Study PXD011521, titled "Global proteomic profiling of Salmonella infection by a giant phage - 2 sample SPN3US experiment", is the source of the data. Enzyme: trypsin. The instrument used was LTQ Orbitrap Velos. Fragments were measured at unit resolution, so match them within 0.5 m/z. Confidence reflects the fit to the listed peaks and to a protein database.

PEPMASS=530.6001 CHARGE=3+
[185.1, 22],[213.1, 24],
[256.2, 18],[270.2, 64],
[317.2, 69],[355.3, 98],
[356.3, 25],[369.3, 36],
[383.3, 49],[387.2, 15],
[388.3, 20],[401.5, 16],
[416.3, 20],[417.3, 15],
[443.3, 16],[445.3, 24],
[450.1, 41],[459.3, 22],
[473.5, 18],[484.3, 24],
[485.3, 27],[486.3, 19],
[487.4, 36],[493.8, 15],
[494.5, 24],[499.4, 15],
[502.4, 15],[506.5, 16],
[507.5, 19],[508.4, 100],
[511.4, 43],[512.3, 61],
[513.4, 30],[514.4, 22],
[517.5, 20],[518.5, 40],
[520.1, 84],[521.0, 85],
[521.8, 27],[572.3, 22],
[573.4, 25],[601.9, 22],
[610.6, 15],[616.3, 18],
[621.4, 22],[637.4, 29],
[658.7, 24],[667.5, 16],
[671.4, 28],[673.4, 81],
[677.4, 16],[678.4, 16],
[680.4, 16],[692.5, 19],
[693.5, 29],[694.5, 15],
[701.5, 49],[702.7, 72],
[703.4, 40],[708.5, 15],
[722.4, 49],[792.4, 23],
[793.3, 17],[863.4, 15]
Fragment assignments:
b2-H2O	213.1
y3	317.2
y4	388.3
b4	443.3
y9++	445.3
b8++	459.3
y5	487.4
b5	572.3
b11++	601.9
y6	616.3
b12++	637.4
y7	673.4
y13++	680.4
b6	701.5
b14++	722.4
Best match: TEVIEESEGEVAGIK (prob. 0.99)
Formula: C67H112N16O28
Calculated mass: 1588.7832 Da
Bonds covered: 10 of 14
Order not shown by the fragments: T1-E2, V3-I4, S7-E8, G13-I14